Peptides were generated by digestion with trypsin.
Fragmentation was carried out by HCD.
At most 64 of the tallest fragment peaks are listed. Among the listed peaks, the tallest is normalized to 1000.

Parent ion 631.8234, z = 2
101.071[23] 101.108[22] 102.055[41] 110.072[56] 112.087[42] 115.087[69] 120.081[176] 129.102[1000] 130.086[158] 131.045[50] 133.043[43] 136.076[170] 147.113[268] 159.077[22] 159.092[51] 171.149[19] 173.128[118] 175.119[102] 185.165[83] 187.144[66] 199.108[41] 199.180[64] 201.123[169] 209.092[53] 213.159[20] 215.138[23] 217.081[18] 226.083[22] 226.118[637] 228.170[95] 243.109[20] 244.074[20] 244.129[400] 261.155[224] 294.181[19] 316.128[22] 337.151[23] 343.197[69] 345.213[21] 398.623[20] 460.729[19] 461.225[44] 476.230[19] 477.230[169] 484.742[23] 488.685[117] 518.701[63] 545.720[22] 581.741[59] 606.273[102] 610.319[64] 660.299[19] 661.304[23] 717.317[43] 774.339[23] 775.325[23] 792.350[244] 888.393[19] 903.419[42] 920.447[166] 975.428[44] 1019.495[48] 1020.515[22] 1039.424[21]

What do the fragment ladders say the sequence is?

Precursor m/z = 631.8234, charge = 2+, neutral mass = 1261.632 Da.

The y series is read from the C-terminus and starts from water plus a proton (19.018):
y1 147.113: +128.095 = K
y2 261.155: +114.042 = N
y4 477.230: +216.075 = tentatively D + T, or E + S, order unknown
y5 606.273: +129.043 = E
y6 792.350: +186.077 = W
y7 920.447: +128.097 = K
Last y ion to MH+: 342.19 = tentatively R + W, order unknown

b ions: N-terminus first, starting mass one proton (1.007):
b1 131.045: +130.038 = S with the terminal +43.01
b2 244.129: +113.084 = L/I
b3 343.197: +99.068 = V

Together the steps give (carb)-SLVKWE<gap 216.075>NK, with each open stretch written as its mass. Leu and Ile weigh the same, so both are written L.

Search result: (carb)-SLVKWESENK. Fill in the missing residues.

SE accounts for the 216.075 gap (calc. 216.075).
Whole peptide: calculated 1261.630 Da, measured 1261.632.

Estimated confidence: firm
Fragment ions: 129.10 y1-H2O, 226.12 b2-H2O, 244.13 b2, 147.11 y1, 792.35 y6, 261.16 y2, 477.23 y4, 920.45 y7, 130.09 y1-NH3, 606.27 y5, 228.17 int VK, 185.17 int LV-CO, 343.20 b3, 159.09 Imm-W, 131.05 b1, 903.42 y7-NH3, 102.06 Imm-E, 775.33 y6-NH3, 774.34 y6-H2O, 101.11 Imm-K, 316.13 int WE, 213.16 int LV, 460.73 y7++, 217.08 int ES